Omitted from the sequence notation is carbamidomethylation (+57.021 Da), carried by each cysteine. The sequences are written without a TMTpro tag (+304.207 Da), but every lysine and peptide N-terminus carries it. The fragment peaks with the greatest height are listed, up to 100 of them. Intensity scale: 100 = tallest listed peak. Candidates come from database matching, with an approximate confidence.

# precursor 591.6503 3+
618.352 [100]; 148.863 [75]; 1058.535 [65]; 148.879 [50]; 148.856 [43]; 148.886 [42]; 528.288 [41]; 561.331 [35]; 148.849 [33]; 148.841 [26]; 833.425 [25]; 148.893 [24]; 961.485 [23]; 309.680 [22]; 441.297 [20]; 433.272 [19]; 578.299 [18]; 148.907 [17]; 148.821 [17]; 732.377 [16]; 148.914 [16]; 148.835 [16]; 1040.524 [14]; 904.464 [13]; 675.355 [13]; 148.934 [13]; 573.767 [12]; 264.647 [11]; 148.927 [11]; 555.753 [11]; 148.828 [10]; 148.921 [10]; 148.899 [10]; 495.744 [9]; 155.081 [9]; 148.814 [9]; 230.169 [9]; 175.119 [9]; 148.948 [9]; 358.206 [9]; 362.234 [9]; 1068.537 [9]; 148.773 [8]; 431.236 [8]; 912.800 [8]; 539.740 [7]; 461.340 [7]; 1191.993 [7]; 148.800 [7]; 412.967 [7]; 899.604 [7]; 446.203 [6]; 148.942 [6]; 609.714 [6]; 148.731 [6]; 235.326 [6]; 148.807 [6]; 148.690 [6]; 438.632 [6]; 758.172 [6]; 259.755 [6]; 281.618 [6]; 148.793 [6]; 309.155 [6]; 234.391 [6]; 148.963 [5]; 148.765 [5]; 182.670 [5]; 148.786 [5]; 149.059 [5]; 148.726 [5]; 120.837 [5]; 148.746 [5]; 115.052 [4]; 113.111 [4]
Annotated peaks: 175.119 is y1 +R, 431.236 is y5, 528.288 is y6 +P, 264.647 is y6 2+, 675.355 is y7 +F, 732.377 is y8 +G, 833.425 is y9 +T, 904.464 is y10 +A, 961.485 is y11 +G, 1058.535 is y12 +P, 578.299 is y13 2+ +P, 362.234 is b1 +G, 433.272 is b2 +A, 561.331 is b3 +Q, 618.352 is b4 +G, 1040.524 is y12-H2O, 309.155 is GPPG internal
Peptide: GAQGPPGATGFPGAAGR
Confidence: secure, 99%
Formula: C71[13C]7H122N22[15N]2O23
Theoretical neutral mass: 1771.9290 Da
Precursor mass error: +0.0 ppm
Matched intensity: 37%
Bonds covered: 13 of 16
Protein: Collagen alpha-1(II) chain (Col2a1, P28481)
Residues: 888-904
Taxon: Mus musculus
Measured neutral mass: 1771.929 Da
Stretches of unproven order: G13-G16

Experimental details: The analysed material came from Mus musculus. Sample conditions: material: chondrocytes; extract: total protein (unenriched); fraction: 01. Protein digestion was performed with trypsin. Run on Orbitrap Fusion Lumos.